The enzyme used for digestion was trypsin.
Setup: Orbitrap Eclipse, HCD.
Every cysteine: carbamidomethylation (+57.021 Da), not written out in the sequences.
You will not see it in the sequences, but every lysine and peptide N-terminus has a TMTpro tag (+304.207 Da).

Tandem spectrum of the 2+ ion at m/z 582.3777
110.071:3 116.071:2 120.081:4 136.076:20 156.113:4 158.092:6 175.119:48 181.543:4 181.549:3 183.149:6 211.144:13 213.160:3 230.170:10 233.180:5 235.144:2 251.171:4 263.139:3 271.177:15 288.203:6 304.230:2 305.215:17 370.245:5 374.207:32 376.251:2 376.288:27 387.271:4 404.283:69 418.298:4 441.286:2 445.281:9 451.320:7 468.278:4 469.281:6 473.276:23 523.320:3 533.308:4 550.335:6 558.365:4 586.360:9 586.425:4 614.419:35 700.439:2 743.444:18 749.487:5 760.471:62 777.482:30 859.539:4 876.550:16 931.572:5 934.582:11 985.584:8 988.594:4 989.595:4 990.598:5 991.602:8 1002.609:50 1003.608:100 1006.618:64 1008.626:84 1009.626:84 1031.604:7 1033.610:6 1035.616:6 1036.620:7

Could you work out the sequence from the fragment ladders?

With m/z 582.3777 and charge 2+, the precursor has a neutral mass of 1162.741 Da.

The y ions, taken from the C-terminus, build up from water plus a proton (19.018):
y1 175.119: +156.101 = R
y2 288.203: +113.084 = L/I
y3 387.271: +99.068 = V
y4 550.335: +163.064 = Y
y6 760.471: +210.136 = possibly L/I + P (order not shown)
Beyond the last y ion, up to the whole peptide (MH+): 403.28 = V with the terminal +304.21

Reading from the N-terminal end, the b series starts at a proton (1.007):
b1 404.283: +403.276 = V with the terminal +304.21
b3 614.419: +210.136 = possibly L/I + P (order not shown)
b4 777.482: +163.063 = Y
b5 876.550: +99.068 = V
Going from the last b ion to the whole peptide (MH+ minus water): 269.19 = possibly L/I + R (order not shown)

So far the sequence reads V{210.136}YVLR, with masses in place of the unread parts. Each L may be isoleucine.

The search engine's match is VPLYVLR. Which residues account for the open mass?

PL weighs 210.137, for the gap of 210.136.
Its calculated mass is 1162.740 Da, and the precursor gives 1162.741.

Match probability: 99%
Assignments: 175.119 y1, 288.203 y2, 387.271 y3, 550.335 y4, 760.471 y6, 404.283 b1, 614.419 b3, 777.482 b4, 876.550 b5, 158.092 y1-NH3, 271.177 y2-NH3, 370.245 y3-NH3, 533.308 y4-NH3, 743.444 y6-NH3, 376.288 a1, 586.425 a3, 749.487 a4, 374.207 int. PLY, 473.276 int. PLYV, 586.360 int. PLYVL, 136.076 immonium Y, 305.215 intact tag